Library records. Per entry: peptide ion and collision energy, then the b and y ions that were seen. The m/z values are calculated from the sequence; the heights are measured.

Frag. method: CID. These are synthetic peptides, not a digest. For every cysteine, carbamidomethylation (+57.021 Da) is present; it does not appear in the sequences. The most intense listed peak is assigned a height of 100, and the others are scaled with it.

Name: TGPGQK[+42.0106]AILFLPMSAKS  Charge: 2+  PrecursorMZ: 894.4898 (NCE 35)
392.214; 5 = y4
441.209; 2 = b5
497.276; 2 = y9^2+
523.254; 1 = y5
553.818; 1 = y10^2+
584.840; 1 = b11^2+
611.315; 7 = b6
620.307; 86 = y6
633.366; 2 = b12^2+
682.352; 7 = b7
698.886; 2 = b13^2+
733.391; 100 = y7
738.418; 3 = y13^2+
742.403; 3 = b14^2+
766.929; 4 = y14^2+
777.921; 8 = b15^2+
795.436; 27 = b8
815.455; 76 = y15^2+
841.969; 2 = b16^2+
843.966; 5 = y16^2+
880.460; 32 = y8
908.520; 7 = b9
993.544; 46 = y9
1055.588; 22 = b10
1106.628; 21 = y10
1168.672; 70 = b11
1177.665; 30 = y11
1347.771; 18 = y12
1396.766; 9 = b13
1475.829; 1 = y13
1483.798; 2 = b14
1532.850; 2 = y14
1554.835; 7 = b15

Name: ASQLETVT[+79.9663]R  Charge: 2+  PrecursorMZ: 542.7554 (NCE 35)
159.076; 2 = b2
175.119; 39 = y1
278.628; 2 = y4^2+
287.135; 30 = b3
343.149; 12 = y5^2+
356.133; 25 = y2
399.691; 8 = y6^2+
400.219; 48 = b4
455.201; 72 = y3
463.721; 100 = y7^2+
507.237; 37 = y8^2+
529.262; 57 = b5
556.249; 87 = y4
630.309; 19 = b6
685.292; 32 = y5
729.378; 8 = b7
798.376; 78 = y6
910.392; 20 = b8
926.434; 11 = y7

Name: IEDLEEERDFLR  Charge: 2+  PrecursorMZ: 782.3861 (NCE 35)
243.134; 2 = b2
288.203; 2 = y2
358.161; 7 = b3
418.225; 9 = y6^2+
435.271; 36 = y3
471.245; 2 = b4
482.746; 12 = y7^2+
547.267; 3 = y8^2+
550.298; 8 = y4
565.254; 2 = b9^2+
600.288; 2 = b5
603.809; 100 = y9^2+
661.323; 46 = y10^2+
695.330; 3 = b11^2+
706.399; 8 = y5
725.844; 4 = y11^2+
729.330; 11 = b6
835.442; 7 = y6
858.373; 1 = b7
1014.474; 5 = b8
1129.501; 48 = b9
1276.569; 4 = b10
1389.653; 12 = b11

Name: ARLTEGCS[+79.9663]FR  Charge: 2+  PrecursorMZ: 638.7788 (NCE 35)
228.146; 10 = b2
286.164; 3 = b5^2+
322.187; 100 = y2
341.230; 13 = b3
418.144; 3 = y6^2+
442.277; 17 = b4
468.668; 3 = y7^2+
478.189; 2 = b8^2+
489.186; 8 = y3
525.210; 4 = y8^2+
551.723; 9 = b9^2+
571.320; 57 = b5
603.260; 23 = y9^2+
628.341; 9 = b6
649.216; 2 = y4
706.238; 42 = y5
788.372; 11 = b7
835.280; 5 = y6
936.328; 6 = y7
955.370; 17 = b8
1049.412; 14 = y8
1102.439; 5 = b9

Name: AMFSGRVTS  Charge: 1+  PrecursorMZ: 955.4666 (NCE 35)
437.185; 2 = b4
462.267; 2 = y4
494.207; 2 = b5
519.289; 3 = y5
606.321; 6 = y6
650.308; 47 = b6
749.376; 11 = b7
753.389; 9 = y7
850.424; 100 = b8
884.429; 3 = y8

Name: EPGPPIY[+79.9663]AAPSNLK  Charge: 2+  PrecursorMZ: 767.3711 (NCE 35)
260.197; 1 = y2
374.240; 2 = y3
461.272; 2 = y4
558.325; 100 = y5
577.286; 8 = y10^2+
625.813; 21 = y11^2+
629.362; 27 = y6
654.323; 74 = y12^2+
700.399; 16 = y7
702.850; 3 = y13^2+
943.428; 58 = y8
976.418; 3 = b9
1056.513; 2 = y9
1153.565; 8 = y10
1307.640; 2 = y12

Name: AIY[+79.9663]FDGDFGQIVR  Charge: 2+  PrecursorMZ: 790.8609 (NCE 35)
274.187; 18 = y2
360.214; 2 = y6^2+
387.271; 33 = y3
417.727; 5 = y7^2+
428.158; 67 = b3
446.238; 2 = y8^2+
503.751; 5 = y9^2+
515.330; 19 = y4
572.352; 68 = y5
575.227; 36 = b4
577.285; 8 = y10^2+
690.253; 66 = b5
698.800; 52 = y11^2+
719.420; 69 = y6
747.275; 32 = b6
755.342; 26 = y12^2+
834.447; 31 = y7
862.302; 36 = b7
891.468; 62 = y8
1006.495; 70 = y9
1009.370; 28 = b8
1066.392; 15 = b9
1153.564; 100 = y10
1194.450; 32 = b10
1307.534; 23 = b11
1396.593; 50 = y11
1406.603; 37 = b12

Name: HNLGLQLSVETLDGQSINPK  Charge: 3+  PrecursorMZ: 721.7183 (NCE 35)
244.166; 12 = y2
358.208; 34 = y3
432.240; 1 = b8^2+
471.293; 6 = y4
486.261; 1 = y9^2+
535.299; 2 = b5
536.785; 4 = y10^2+
546.296; 4 = b10^2+
558.325; 10 = y5
596.820; 10 = b11^2+
601.307; 10 = y11^2+
653.362; 11 = b12^2+
663.357; 3 = b6
686.383; 4 = y6
694.357; 2 = y13^2+
710.875; 11 = b13^2+
739.386; 2 = b14^2+
743.405; 12 = y7
776.441; 5 = b7
803.415; 16 = b15^2+
846.931; 8 = b16^2+
858.432; 20 = y8
863.473; 3 = b8
899.981; 4 = y17^2+
903.473; 67 = b17^2+
960.495; 100 = b18^2+
962.542; 7 = b9
971.516; 3 = y9
1009.021; 1 = b19^2+
1072.563; 2 = y10
1091.584; 4 = b10
1192.632; 1 = b11
1201.606; 2 = y11
1305.716; 2 = b12

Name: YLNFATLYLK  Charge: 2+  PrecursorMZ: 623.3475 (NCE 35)
260.197; 5 = y2
277.155; 21 = b2
391.198; 12 = b3
423.260; 13 = y3
485.274; 8 = y8^2+
536.344; 7 = y4
538.266; 21 = b4
541.816; 3 = y9^2+
609.303; 13 = b5
637.392; 17 = y5
708.429; 35 = y6
710.351; 2 = b6
823.435; 4 = b7
855.497; 32 = y7
969.540; 100 = y8
986.498; 3 = b8
1082.625; 8 = y9
1099.582; 11 = b9

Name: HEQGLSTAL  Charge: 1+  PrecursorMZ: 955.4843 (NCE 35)
391.219; 2 = y4
395.167; 5 = b3
452.189; 9 = b4
561.324; 2 = y6
565.273; 47 = b5
652.305; 23 = b6
689.383; 23 = y7
753.353; 33 = b7
818.425; 6 = y8
824.390; 100 = b8

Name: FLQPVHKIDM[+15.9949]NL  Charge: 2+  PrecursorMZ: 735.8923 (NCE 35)
261.160; 11 = b2
389.218; 18 = b3
393.180; 6 = y3
443.726; 3 = y7^2+
486.271; 2 = b4
508.207; 7 = y4
539.806; 3 = b9^2+
541.787; 11 = y9^2+
585.340; 5 = b5
605.816; 6 = y10^2+
613.324; 16 = b10^2+
621.291; 5 = y5
662.358; 12 = y11^2+
670.345; 45 = b11^2+
722.398; 8 = b6
749.386; 12 = y6
850.493; 7 = b7
886.445; 15 = y7
963.577; 10 = b8
985.514; 3 = y8
1078.604; 21 = b9
1082.566; 100 = y9
1210.625; 4 = y10
1225.640; 4 = b10

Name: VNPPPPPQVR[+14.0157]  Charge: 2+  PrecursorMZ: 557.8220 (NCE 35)
214.119; 1 = b2
354.214; 1 = y6^2+
451.266; 100 = y8^2+
804.473; 4 = y7
901.525; 1 = y8